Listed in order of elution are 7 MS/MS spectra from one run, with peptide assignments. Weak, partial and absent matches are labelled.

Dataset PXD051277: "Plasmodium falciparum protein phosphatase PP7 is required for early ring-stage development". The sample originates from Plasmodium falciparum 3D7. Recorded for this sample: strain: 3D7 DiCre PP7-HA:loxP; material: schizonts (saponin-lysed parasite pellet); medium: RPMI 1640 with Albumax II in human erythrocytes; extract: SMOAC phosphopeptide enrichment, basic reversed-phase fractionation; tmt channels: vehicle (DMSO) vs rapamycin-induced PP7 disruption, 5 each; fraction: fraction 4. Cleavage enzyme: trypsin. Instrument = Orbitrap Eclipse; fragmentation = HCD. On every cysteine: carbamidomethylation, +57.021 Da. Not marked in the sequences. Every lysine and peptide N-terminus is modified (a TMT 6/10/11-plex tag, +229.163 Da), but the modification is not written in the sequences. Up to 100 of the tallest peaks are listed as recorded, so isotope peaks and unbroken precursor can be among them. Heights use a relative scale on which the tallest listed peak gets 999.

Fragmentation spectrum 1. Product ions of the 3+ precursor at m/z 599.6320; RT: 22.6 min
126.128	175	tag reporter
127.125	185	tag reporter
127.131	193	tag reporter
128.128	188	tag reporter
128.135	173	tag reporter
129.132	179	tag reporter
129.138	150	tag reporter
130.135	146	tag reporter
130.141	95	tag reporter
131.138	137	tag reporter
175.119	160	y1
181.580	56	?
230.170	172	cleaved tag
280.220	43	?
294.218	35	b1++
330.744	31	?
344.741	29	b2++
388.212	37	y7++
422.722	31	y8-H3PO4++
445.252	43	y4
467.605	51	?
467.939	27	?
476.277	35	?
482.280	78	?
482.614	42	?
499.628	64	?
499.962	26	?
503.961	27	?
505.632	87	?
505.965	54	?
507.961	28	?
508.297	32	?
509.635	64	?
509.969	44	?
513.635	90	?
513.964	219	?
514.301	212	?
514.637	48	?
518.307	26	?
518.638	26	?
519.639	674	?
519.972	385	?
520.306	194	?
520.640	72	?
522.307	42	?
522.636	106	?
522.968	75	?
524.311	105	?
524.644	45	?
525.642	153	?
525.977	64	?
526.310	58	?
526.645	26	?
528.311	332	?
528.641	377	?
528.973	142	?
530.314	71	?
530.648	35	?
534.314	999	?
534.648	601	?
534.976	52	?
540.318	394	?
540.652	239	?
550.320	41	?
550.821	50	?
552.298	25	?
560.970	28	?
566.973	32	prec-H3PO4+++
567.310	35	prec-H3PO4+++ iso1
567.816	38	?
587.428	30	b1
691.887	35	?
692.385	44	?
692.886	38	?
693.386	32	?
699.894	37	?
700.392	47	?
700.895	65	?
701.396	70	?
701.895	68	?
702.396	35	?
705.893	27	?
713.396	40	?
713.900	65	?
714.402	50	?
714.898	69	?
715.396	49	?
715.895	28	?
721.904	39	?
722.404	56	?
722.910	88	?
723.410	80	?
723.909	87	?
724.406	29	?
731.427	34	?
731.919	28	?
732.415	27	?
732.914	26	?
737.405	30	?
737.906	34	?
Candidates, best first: {"KTS[+79.9663]S[+79.9663]SSRQAAR": "tentative", "KTS[+79.9663]SSS[+79.9663]RQAAR": "doubtful", "KTS[+79.9663]SS[+79.9663]SRQAAR": "doubtful", "KT[+79.9663]SS[+79.9663]SSRQAAR": "doubtful"}
These differ only in where the modification sits.
Organism: Plasmodium falciparum

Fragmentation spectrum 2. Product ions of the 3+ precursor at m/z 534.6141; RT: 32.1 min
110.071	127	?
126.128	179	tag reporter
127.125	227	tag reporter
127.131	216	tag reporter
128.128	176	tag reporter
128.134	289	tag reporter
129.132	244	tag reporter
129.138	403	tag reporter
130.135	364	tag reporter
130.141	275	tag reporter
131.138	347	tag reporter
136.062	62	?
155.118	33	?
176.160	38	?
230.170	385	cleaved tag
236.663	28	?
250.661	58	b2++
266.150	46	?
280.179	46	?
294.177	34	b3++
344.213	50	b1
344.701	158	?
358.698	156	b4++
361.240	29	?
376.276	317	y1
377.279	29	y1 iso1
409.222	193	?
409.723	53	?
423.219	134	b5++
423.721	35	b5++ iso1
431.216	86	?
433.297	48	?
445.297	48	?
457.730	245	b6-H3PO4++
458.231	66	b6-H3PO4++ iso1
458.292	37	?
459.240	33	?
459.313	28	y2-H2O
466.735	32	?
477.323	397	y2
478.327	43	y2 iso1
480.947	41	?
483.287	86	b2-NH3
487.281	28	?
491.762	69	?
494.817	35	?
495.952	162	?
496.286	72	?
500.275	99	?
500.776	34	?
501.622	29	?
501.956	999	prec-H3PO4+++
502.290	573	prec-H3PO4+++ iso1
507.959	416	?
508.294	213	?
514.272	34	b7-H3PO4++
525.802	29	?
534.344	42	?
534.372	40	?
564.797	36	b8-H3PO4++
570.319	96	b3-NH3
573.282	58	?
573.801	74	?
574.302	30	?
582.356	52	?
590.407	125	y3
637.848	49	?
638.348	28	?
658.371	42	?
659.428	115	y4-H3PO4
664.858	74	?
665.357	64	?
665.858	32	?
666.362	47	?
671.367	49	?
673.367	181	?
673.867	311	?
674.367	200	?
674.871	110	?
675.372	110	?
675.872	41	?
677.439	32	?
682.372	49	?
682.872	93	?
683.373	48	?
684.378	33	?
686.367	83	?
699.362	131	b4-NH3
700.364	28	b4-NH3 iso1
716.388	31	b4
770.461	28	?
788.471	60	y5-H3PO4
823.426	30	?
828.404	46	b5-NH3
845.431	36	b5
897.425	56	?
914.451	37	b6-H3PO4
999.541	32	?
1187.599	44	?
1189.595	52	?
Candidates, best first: {"NRSEES[+79.9663]LTK": "confident"}
Organism: Plasmodium falciparum; Order not fixed by the main ion series: none

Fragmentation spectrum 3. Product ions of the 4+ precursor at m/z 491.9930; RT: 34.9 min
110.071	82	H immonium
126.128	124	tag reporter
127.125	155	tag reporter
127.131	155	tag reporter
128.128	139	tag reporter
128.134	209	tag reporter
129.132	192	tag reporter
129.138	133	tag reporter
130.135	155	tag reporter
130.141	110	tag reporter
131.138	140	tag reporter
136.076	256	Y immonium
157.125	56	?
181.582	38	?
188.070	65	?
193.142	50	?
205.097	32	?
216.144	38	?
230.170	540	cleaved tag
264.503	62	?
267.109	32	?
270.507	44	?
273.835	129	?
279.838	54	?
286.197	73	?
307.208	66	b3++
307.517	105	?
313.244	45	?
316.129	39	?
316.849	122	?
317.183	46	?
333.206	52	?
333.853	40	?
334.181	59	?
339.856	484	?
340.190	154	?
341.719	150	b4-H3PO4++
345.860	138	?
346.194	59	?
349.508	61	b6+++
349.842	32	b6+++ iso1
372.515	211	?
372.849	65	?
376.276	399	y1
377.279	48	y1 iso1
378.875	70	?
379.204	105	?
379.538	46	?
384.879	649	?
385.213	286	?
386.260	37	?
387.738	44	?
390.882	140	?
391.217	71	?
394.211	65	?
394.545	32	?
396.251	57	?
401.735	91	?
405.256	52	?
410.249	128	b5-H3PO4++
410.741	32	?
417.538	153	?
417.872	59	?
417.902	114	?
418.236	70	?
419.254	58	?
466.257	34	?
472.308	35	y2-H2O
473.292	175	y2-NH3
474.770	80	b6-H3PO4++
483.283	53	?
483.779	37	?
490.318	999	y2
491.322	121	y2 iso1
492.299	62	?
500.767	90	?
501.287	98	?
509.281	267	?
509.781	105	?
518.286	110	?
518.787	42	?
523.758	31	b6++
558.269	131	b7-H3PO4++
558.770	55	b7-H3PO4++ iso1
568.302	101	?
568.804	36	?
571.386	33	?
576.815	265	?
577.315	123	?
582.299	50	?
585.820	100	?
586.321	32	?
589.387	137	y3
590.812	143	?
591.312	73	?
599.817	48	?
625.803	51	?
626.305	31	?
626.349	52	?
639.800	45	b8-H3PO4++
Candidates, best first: {"RARS[+79.9663]HES[+79.9663]YVNK": "fairly confident"}
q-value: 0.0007; Organism: Plasmodium falciparum; Order not fixed by the main ion series: R1-R3, S4-E6, S7-Y8

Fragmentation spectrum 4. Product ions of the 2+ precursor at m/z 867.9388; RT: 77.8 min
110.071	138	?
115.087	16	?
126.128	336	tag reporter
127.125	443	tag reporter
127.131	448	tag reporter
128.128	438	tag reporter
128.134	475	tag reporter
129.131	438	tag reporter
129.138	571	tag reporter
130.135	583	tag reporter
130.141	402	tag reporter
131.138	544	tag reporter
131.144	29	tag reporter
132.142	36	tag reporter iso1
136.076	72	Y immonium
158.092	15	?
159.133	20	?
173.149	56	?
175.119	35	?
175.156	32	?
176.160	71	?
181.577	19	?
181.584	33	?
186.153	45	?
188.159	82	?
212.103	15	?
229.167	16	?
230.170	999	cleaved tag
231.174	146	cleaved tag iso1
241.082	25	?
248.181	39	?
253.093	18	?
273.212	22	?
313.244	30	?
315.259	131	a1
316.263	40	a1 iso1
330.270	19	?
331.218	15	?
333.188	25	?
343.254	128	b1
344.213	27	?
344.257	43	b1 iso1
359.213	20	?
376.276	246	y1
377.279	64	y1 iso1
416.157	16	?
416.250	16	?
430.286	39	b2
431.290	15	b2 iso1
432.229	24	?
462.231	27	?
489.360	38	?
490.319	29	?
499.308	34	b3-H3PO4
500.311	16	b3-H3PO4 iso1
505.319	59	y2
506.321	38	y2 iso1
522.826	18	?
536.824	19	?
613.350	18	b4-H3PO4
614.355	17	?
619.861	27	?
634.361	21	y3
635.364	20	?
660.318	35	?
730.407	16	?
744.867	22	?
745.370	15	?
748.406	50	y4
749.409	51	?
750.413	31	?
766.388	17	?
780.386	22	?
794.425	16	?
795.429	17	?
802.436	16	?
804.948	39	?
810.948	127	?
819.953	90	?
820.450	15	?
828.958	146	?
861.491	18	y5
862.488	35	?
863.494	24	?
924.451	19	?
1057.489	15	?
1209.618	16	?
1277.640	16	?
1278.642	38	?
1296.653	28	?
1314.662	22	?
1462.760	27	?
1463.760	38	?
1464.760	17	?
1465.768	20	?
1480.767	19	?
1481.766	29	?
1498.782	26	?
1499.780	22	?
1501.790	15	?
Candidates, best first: {"ISS[+79.9663]NYINEEK": "leaning", "ISSNY[+79.9663]INEEK": "doubtful"}
These differ only in where the modification sits.
Organism: Plasmodium falciparum

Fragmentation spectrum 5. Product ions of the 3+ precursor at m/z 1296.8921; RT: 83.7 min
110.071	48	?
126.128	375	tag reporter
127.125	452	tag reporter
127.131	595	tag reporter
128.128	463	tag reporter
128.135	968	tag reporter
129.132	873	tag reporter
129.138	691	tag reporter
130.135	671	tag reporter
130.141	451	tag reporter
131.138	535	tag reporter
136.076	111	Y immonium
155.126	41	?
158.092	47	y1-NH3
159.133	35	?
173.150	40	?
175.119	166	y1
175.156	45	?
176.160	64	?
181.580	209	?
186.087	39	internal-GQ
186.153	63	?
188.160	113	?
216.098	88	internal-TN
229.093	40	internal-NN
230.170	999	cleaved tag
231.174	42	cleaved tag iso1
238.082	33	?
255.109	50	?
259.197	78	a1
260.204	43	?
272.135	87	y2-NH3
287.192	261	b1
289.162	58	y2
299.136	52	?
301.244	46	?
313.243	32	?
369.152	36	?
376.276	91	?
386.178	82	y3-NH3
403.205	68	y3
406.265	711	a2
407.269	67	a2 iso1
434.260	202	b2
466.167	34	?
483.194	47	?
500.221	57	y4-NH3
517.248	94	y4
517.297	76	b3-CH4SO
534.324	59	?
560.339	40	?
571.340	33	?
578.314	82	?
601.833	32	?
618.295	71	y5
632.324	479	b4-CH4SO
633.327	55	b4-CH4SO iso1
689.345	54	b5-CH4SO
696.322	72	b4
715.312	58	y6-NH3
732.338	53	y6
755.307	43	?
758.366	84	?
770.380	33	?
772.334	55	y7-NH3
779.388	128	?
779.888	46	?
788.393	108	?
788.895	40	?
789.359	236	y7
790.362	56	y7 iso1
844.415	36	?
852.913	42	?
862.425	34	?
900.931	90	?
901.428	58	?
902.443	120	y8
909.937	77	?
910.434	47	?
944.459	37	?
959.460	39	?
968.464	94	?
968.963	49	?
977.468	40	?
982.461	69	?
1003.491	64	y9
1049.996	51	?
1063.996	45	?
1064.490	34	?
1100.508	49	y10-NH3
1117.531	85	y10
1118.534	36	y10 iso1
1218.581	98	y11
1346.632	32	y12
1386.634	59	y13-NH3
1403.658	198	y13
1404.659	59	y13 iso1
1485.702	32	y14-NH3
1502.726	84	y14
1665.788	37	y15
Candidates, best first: {"GFM[+15.9949]DGS[+79.9663]SKGSNDENY[+79.9663]YVGQTNTIGNTNNNR": "doubtful", "GFM[+15.9949]DGSSKGS[+79.9663]NDENY[+79.9663]YVGQTNTIGNTNNNR": "doubtful", "GFM[+15.9949]DGSS[+79.9663]KGSNDENY[+79.9663]YVGQTNTIGNTNNNR": "doubtful", "GFM[+15.9949]DGS[+79.9663]SKGS[+79.9663]NDENYYVGQTNTIGNTNNNR": "doubtful"}
These differ only in where the modification sits.

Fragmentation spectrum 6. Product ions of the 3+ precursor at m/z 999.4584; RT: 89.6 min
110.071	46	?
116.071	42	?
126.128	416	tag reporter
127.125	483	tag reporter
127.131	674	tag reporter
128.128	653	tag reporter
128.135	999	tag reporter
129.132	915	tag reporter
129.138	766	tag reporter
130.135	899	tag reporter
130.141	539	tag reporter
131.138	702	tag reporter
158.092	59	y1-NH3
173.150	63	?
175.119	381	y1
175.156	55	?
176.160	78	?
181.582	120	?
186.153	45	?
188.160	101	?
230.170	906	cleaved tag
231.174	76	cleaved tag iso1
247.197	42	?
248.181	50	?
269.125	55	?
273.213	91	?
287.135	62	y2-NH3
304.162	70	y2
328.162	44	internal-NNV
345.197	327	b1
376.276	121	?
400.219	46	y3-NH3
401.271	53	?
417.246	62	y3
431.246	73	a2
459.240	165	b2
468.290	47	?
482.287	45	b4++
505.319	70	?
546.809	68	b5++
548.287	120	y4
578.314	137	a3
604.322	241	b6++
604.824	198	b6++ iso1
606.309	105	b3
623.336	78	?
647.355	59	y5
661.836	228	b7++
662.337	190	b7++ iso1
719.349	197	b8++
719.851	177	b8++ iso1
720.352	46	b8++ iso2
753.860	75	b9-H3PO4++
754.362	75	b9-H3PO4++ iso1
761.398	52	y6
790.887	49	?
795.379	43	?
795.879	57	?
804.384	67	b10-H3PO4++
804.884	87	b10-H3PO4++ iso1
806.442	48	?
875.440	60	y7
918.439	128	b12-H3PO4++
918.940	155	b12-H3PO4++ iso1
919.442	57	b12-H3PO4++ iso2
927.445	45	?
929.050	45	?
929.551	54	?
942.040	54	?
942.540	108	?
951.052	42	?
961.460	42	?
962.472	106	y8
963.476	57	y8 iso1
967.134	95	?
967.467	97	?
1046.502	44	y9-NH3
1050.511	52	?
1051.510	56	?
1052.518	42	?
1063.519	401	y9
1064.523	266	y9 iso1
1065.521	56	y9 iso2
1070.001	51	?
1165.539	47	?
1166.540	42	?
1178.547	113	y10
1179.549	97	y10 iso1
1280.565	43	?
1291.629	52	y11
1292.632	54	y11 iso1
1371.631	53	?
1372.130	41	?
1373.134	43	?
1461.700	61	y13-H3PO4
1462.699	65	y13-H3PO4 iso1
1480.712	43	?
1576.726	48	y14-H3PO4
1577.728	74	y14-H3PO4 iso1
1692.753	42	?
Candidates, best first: {"DNFKEDDDS[+79.9663]TLDTSNNVMLER": "confident"}
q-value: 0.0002; Organism: Plasmodium falciparum; Order not fixed by the main ion series: S9-T10

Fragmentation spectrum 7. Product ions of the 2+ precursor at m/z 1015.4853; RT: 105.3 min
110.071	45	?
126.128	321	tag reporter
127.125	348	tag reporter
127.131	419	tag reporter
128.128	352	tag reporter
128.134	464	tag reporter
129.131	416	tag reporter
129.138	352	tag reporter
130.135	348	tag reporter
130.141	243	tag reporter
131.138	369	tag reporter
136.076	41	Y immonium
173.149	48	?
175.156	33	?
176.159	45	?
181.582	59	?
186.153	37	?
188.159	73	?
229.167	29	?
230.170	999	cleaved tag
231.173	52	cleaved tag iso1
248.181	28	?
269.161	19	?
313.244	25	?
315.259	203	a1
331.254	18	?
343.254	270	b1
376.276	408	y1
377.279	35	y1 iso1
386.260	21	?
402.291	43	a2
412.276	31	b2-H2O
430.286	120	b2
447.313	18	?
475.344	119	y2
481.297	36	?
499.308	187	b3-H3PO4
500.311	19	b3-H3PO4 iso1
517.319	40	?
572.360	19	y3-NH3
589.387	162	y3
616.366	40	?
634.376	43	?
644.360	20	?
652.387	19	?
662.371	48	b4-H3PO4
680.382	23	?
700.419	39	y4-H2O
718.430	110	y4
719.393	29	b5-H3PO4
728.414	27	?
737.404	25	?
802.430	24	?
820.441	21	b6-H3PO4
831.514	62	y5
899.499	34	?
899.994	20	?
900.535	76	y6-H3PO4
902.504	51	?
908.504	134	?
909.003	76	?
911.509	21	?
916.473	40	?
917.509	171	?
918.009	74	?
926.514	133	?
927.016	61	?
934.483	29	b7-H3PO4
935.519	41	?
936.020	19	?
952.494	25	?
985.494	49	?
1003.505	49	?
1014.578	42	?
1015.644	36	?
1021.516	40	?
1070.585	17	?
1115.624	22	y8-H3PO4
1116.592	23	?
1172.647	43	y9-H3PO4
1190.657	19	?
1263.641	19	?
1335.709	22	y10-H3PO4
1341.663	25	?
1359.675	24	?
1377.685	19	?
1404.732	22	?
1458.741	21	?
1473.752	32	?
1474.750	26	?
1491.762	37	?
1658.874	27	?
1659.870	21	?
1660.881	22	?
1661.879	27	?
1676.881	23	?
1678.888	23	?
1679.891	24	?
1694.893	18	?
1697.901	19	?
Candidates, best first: {"LSS[+79.9663]YGTNS[+79.9663]IENVK": "leaning", "LSSYGT[+79.9663]NS[+79.9663]IENVK": "doubtful", "LS[+79.9663]SYGTNS[+79.9663]IENVK": "doubtful"}
These differ only in where the modification sits.
Organism: Plasmodium falciparum